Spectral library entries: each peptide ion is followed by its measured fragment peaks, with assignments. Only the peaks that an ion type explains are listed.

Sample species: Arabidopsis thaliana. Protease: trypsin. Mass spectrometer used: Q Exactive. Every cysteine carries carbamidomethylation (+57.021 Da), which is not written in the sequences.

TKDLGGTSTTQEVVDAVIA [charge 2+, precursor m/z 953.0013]
  572.307  9 <b6>
  601.283  16 <b12-H2O^2>
  610.297  65 <b12^2>
  650.818  29 <b13-H2O^2>
  659.831  49 <b13^2>
  673.348  19 <b7>
  700.359  18 <b14-H2O^2>
  709.363  15 <b14^2>
  757.869  23 <b15-H2O^2>
  760.384  7 <b8>
  766.877  93 <b15^2>
  793.390  32 <b16-H2O^2>
  802.394  41 <b16^2>
  843.423  18 <b9-H2O>
  861.415  19 <b9>
  944.473  7 <p-NH3^2>
  962.488  13 <b10>
  1090.535  20 <b11>
  1219.581  100 <b12>
  1300.638  12 <b13-H2O>
  1318.653  72 <b13>
  1417.710  42 <b14>
  1532.754  24 <b15>
  1603.788  51 <b16>
  1702.841  52 <b17>
ID confidence: secure, 99%